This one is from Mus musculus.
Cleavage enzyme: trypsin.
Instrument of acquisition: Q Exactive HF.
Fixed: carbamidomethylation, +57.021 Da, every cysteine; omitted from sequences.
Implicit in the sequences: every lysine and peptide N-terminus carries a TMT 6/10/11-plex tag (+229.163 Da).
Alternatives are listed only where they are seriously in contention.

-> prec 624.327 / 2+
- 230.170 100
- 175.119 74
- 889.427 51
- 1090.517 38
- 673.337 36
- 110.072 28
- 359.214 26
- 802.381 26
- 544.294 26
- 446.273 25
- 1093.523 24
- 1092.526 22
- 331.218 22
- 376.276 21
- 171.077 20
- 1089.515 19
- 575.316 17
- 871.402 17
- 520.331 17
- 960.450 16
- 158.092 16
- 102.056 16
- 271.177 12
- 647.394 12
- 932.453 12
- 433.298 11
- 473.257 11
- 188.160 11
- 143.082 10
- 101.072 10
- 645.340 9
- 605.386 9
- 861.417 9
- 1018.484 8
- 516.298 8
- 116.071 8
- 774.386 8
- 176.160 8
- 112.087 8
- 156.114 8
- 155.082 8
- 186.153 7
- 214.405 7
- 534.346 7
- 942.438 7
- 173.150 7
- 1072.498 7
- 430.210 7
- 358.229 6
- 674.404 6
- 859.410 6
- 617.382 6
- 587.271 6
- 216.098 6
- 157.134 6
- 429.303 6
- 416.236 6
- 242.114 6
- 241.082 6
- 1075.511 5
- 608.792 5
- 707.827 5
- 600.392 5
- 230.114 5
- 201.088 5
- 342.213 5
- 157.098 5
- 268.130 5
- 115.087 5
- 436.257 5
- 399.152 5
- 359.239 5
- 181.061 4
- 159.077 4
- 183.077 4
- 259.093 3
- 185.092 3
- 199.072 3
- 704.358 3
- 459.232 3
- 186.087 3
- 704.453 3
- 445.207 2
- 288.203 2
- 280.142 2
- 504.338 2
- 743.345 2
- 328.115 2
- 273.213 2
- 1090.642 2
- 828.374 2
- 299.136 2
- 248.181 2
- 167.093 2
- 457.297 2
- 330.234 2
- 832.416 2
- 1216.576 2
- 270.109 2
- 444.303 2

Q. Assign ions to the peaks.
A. immonium E (102.056), immonium R-17 (112.087), y1-17 (158.092), y1 (175.119), int(GGA) (186.087), tag ion (230.170), y2-17 (271.177), y2 (288.203), a1 (331.218), y3-17 (342.213), b1 (359.214), y3 (359.239), b2 (416.236), y4 (446.273), b3 (473.257), a4 (516.298), b4 (544.294), y5 (575.316), a5 (645.340), b5 (673.337), y6 (704.358), a6 (774.386), b6 (802.381), y8 (832.416), b7-18 (871.402), a8 (932.453), b8-18 (942.438), b8 (960.450)

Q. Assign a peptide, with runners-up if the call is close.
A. EGGAEESAIR, 0.99

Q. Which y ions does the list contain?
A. y1, y2, y3, y4, y5, y6 and y8.

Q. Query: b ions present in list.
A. b1, b2, b3, b4, b5, b6 and b8.